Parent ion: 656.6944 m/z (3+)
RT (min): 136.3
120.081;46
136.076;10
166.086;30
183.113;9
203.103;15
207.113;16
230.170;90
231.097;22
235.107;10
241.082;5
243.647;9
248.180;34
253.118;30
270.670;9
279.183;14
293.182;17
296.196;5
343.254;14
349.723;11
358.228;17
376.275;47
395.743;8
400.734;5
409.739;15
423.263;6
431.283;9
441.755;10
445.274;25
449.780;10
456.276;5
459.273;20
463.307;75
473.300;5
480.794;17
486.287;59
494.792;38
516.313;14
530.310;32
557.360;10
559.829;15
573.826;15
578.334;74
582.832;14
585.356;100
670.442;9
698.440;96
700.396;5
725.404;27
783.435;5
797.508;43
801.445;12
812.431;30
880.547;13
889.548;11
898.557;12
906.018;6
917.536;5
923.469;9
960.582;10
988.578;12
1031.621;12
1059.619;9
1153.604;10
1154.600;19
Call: [TMT6plex]-QQVLVTEESFDSK[TMT6plex] (very high, 99%)
Theoretical neutral mass: 1967.0617 Da
Precursor error: -0.2 ppm
Share of listed intensity explained: 59%
Backbone bonds with an ion: 11 of 12
Protein match: Threonylcarbamoyladenosine tRNA methylthiotransferase (CDKAL1, Q5VV42)
Fragment assignments: 376.275: y1, 463.307: y2, 578.334: y3, 725.404: y4, 812.431: y5, 358.228: b1, 486.287: b2, 585.356: b3, 698.440: b4, 797.508: b5, 898.557: b6, 923.469: y6-18, 880.547: b6-18, 557.360: a3, 670.442: a4, 203.103: TE-28 internal, 207.113: SF-28 internal, 231.097: TE internal, 235.107: SF internal, 120.081: Imm-F, 230.170: intact tag

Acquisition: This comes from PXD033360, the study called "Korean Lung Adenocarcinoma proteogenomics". The analysed material came from Homo sapiens. Sample conditions: material: lung tissue; clinical group: never-smoker lung adenocarcinoma without EGFR or ALK alteration; extract: tryptic peptides, high-pH reversed-phase fraction, global proteome; fraction: 5. Protease for the digest: trypsin. These are HCD spectra acquired on Q Exactive.